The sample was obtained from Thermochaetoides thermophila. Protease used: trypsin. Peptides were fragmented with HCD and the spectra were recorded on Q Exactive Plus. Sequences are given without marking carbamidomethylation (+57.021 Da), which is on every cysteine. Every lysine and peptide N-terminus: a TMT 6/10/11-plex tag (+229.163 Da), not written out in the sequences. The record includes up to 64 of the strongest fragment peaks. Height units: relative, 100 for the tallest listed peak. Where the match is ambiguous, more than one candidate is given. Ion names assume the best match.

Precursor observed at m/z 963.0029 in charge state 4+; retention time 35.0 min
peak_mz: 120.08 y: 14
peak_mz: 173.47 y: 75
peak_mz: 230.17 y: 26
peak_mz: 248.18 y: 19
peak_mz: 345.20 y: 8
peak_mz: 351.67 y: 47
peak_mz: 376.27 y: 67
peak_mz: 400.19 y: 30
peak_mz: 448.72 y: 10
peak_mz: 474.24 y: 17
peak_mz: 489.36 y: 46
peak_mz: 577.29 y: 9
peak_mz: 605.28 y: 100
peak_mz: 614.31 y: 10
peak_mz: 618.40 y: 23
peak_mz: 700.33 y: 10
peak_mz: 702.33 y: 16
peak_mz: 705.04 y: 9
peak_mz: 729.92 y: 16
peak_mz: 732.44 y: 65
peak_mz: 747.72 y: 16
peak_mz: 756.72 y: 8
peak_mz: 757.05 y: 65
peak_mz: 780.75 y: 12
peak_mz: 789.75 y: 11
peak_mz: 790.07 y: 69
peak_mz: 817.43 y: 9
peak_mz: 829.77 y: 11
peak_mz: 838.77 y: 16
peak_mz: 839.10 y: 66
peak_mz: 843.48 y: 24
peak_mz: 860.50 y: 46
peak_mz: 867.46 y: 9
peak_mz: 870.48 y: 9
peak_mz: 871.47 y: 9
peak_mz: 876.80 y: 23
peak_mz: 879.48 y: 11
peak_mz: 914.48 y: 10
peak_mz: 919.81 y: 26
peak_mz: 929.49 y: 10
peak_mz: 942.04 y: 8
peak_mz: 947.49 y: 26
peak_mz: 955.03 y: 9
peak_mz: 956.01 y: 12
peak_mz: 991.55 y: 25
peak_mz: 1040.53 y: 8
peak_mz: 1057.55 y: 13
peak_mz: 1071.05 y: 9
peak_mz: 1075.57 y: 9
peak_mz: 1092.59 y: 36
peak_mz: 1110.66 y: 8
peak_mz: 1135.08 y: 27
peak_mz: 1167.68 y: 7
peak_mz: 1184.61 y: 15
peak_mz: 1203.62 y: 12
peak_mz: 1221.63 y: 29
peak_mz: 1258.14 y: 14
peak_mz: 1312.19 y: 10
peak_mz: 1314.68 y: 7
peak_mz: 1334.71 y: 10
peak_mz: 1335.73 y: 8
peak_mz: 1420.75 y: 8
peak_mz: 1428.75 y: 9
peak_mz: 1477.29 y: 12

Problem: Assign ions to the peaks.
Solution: 120.08 (imm F) | 230.17 (intact tag) | 345.20 (b1) | 376.27 (y1) | 474.24 (b2) | 489.36 (y2) | 577.29 (a3) | 605.28 (b3) | 614.31 (b9(2+)) | 618.40 (y3) | 700.33 (b11(2+)) | 702.33 (b4) | 732.44 (y4) | 757.05 (b16(3+)) | 790.07 (b17(3+)) | 839.10 (b18(3+)) | 843.48 (y5-17) | 860.50 (y5) | 876.80 (b19(3+)) | 919.81 (b20(3+)) | 929.49 (b13(2+)) | 991.55 (y6) | 1071.05 (b15(2+)) | 1075.57 (y7-17) | 1092.59 (y7) | 1135.08 (b16(2+)) | 1184.61 (b17(2+)) | 1203.62 (y8-18) | 1221.63 (y8) | 1258.14 (b18(2+)) | 1314.68 (b19(2+)) | 1334.71 (y9) | 1428.75 (y20(2+)) | 1477.29 (y21(2+))

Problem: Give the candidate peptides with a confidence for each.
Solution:
* DEMPPPPPHGDKTPWQVFIETMQNELK (0.99)

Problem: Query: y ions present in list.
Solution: y1, y2, y3, y4, y5, y6, y7, y8, y9, y20 and y21.

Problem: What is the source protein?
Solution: Mitochondrial import inner membrane translocase subunit TIM44 (CTHT_0056450, G0SC98, Chaetomium thermophilum), residues 128 to 154.